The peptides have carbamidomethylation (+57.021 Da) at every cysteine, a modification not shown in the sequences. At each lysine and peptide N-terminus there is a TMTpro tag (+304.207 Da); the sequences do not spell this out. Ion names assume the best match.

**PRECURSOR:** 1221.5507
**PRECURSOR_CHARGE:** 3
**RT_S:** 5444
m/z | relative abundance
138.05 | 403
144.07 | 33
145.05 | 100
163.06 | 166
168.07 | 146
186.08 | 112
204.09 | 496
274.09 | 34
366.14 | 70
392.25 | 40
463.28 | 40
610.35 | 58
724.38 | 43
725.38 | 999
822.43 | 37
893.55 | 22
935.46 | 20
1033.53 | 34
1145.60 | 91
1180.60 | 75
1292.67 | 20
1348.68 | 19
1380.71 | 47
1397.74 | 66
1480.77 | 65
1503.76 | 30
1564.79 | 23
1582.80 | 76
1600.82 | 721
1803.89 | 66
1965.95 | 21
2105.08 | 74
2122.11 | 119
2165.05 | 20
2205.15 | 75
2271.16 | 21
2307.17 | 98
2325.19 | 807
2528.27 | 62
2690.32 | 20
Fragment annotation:
m/z 1397.74: y_12+
m/z 392.25: b_1+ +S
m/z 463.28: b_2+ +A
m/z 610.35: b_3+ +F
m/z 725.38: b_4+ +D
m/z 822.43: b_5+ +P
m/z 1033.53: b_7+ +PN
m/z 1180.60: b_8+ +F
m/z 1380.71: y_12-NH3+
m/z 138.05: HexNAc fragment
m/z 144.07: HexNAc fragment
m/z 168.07: HexNAc-2H2O
m/z 186.08: HexNAc-H2O
m/z 204.09: HexNAc
m/z 366.14: HexHexNAc
m/z 2122.11: Y0+
m/z 2325.19: Y1+
m/z 2528.27: Y2+
m/z 2690.32: Y3+
Putative peptide: SAFDPPNFPICLLGN[+1540.5285]R, probability 0.90
Mass error: +0.4 ppm
Share of listed intensity explained: 67%
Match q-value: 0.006
Protein match: Solute carrier family 12 member 5 (Slc12a5, Q63633)
Location: 300-315
Order taken from the database: P6-N7, P9-R16

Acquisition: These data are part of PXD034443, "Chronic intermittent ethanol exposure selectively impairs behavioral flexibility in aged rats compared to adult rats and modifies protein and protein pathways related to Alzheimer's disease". Organism(s): Rattus norvegicus. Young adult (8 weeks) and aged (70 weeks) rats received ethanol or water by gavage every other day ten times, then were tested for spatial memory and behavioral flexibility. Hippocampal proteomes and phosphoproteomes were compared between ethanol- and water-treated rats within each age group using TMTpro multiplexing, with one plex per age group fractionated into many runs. The sample: material: hippocampus; time: young adult (8 weeks old at start); tmt mix: ethanol gavage and water gavage rats; fraction: 10. The proteins were cleaved with trypsin. Acquisition was done on Q Exactive HF.